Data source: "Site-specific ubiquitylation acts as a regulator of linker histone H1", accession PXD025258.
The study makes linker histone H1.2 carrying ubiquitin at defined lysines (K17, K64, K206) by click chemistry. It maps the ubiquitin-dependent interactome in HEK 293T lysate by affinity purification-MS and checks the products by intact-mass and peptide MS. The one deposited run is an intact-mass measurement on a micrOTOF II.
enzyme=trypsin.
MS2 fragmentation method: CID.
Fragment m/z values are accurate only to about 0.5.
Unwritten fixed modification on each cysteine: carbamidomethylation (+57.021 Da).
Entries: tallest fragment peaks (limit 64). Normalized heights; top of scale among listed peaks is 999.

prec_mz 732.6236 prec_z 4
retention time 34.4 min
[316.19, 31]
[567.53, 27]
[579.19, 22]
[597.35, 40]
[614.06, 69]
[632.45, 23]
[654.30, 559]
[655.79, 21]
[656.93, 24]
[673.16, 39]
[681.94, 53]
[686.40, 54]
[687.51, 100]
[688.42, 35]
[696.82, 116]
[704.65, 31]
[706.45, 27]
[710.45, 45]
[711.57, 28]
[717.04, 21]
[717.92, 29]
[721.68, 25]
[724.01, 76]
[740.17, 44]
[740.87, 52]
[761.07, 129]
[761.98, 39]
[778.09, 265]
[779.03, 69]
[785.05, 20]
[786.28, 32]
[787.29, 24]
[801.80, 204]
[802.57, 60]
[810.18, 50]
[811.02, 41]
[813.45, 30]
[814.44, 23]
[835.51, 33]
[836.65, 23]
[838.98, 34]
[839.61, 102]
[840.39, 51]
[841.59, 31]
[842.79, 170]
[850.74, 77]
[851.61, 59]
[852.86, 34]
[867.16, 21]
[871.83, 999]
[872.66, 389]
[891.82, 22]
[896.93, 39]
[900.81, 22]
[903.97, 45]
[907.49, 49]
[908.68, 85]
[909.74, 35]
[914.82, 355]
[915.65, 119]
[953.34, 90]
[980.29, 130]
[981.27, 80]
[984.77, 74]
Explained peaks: y11++ (687.51), y12++ (761.07), y16++ (980.29), y22+++ (871.83), y23+++ (914.82), b3 (316.19), b6 (597.35), b7 (710.45), b14++ (778.09), b15-H2O++ or b15-NH3++ (842.79), y23-H2O+++ or y7-H2O (908.68)
Match: ADEPLAIMKPEIVFFGENLPEQFHR
Estimated probability: 99%
PTMs: none
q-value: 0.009
Measured neutral mass: 2926.465 Da